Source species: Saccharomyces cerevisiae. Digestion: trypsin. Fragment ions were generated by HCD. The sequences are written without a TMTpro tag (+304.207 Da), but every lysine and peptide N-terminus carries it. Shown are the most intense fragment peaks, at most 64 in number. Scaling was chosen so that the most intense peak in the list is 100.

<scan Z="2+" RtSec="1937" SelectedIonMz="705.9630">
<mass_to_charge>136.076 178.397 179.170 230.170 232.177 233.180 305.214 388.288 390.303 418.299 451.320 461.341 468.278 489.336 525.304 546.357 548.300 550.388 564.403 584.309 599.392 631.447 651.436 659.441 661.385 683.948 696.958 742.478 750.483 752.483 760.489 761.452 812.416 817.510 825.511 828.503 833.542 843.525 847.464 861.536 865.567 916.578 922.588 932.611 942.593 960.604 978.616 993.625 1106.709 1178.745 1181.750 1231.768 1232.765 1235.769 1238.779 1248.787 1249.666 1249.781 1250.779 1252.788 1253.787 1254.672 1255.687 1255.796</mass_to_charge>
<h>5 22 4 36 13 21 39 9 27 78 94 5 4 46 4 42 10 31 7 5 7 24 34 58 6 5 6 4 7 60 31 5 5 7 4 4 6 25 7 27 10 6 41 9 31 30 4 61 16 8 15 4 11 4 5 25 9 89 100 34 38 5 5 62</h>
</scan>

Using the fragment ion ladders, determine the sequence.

The neutral mass calculated from the precursor m/z 705.9630 and charge 2+ is 1409.911 Da.

Beginning at water plus a proton (19.018), read the y ions from the C-terminus:
y1 451.320: +432.302 = K(+304.21)
y2 550.388: +99.068 = V
y3 651.436: +101.048 = T
y4 752.483: +101.047 = T
y5 865.567: +113.084 = L/I
y6 922.588: +57.021 = G
y7 993.625: +71.037 = A
Remainder from the last y ion to MH+: 417.29 = L/I with the terminal +304.21

Starting from a proton (1.007), the b series reads from the N-terminus:
b1 418.299: +417.292 = L/I with the terminal +304.21
b2 489.336: +71.037 = A
b3 546.357: +57.021 = G
b4 659.441: +113.084 = L/I
b5 760.489: +101.048 = T
b6 861.536: +101.047 = T
b7 960.604: +99.068 = V
From the end of the b ladder to the whole peptide (MH+, less water): 432.30 = K(+304.21)

The matched sequence, LAGITTVK, has a theoretical mass of 1409.910 Da. Caveat: nothing in these steps tells L from I.

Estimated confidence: 99%
Interpreted peaks:
intact tag: 305.214
a(1): 390.303
b(1): 418.299
y(1): 451.320
a(2): 461.341
b(2): 489.336
b(3): 546.357
y(2): 550.388
a(4): 631.447
y(3): 651.436
b(4): 659.441
p-H2O 2+: 696.958
b(5)-H2O: 742.478
y(4): 752.483
b(5): 760.489
a(6): 833.542
b(6)-H2O: 843.525
b(6): 861.536
y(5): 865.567
y(6): 922.588
a(7): 932.611
b(7)-H2O: 942.593
b(7): 960.604
y(7): 993.625